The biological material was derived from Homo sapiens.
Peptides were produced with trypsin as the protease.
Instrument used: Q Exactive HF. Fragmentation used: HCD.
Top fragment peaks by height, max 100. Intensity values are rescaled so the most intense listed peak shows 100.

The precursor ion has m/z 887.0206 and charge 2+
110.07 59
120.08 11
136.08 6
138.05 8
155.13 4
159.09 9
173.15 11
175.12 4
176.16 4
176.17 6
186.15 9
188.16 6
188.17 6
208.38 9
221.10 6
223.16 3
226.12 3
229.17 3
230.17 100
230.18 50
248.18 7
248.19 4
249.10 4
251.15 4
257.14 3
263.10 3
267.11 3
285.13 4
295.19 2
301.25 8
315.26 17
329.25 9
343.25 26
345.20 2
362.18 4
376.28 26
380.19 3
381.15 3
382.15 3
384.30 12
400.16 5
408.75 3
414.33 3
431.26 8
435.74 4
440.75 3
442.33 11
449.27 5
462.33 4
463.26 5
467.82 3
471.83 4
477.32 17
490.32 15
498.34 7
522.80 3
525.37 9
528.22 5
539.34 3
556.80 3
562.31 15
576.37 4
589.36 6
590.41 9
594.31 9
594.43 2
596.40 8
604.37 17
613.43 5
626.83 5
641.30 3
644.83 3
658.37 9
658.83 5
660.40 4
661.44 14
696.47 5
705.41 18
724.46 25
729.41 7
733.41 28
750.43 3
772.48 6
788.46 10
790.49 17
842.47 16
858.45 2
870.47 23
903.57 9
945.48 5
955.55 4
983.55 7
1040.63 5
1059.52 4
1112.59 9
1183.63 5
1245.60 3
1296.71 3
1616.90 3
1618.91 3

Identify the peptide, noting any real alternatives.
[TMT6plex]-LFNEHIEALTK[TMT6plex] (99%)

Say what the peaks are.
230.17 (tag ion), 110.07 (immonium H), 733.41 (b4), 376.28 (y1), 343.25 (b1), 870.47 (b5), 705.41 (a4), 315.26 (a1), 477.32 (y2), 604.37 (b3), 790.49 (y5), 842.47 (a5), 490.32 (b2), 661.44 (y4), 120.08 (immonium F), 903.57 (y6), 590.41 (y3), 1112.59 (b7), 983.55 (b6), 772.48 (y5-H2O), 1040.63 (y7), 528.22 (FNEH internal), 1183.63 (b8), 462.33 (a2), 576.37 (a3), 362.18 (EHI-H2O internal), 435.74 (b5++), 955.55 (a6), 380.19 (EHI internal), 556.80 (b7++), 1296.71 (b9), 381.15 (NEH internal)

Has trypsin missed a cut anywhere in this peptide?
None.

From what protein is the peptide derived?
Transcription elongation regulator 1 (TCERG1, O14776), residues 945 to 955.